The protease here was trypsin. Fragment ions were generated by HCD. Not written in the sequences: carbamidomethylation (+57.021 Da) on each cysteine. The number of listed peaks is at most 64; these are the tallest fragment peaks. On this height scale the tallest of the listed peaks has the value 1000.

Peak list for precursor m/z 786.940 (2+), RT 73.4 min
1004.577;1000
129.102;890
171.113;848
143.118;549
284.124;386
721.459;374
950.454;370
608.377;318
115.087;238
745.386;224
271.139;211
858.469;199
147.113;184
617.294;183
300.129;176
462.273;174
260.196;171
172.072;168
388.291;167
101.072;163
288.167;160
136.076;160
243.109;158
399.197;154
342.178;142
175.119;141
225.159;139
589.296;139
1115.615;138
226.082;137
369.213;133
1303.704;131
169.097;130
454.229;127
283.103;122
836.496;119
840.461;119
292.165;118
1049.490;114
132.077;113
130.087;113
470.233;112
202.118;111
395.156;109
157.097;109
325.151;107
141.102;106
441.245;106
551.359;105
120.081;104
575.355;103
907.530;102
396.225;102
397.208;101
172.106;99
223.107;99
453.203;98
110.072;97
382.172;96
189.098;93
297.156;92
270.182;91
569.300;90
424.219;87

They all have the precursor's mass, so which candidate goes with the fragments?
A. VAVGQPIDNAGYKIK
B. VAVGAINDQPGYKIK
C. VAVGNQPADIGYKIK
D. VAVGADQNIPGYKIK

C
b and y ions matched in the spectrum: 8 for A, 8 for B, 14 for C and 8 for D.

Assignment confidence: 0.99
Peak labels: 101.072 -> imm. Q | 129.102 -> y1-H2O | 130.087 -> y1-NH3 | 136.076 -> imm. Y | 141.102 -> internal PA-CO | 143.118 -> a2 | 147.113 -> y1 | 157.097 -> internal VG | 169.097 -> internal PA | 171.113 -> b2 | 172.072 -> internal GN | 243.109 -> internal NQ | 260.196 -> y2 | 270.182 -> b3 | 271.139 -> internal VGN | 284.124 -> internal PAD | 292.165 -> internal YK | 297.156 -> internal QPA | 300.129 -> internal GNQ | 342.178 -> internal AVGN | 388.291 -> y3 | 397.208 -> internal PADI | 399.197 -> internal VGNQ | 424.219 -> b5-NH3 | 441.245 -> b5 | 454.229 -> internal PADIG | 462.273 -> internal IGYK | 551.359 -> y4 | 569.300 -> b6 | 608.377 -> y5 | 617.294 -> internal PADIGY | 721.459 -> y6 | 836.496 -> y7 | 907.530 -> y8 | 1004.577 -> y9 | 1115.615 -> y10-NH3 | 1303.704 -> y12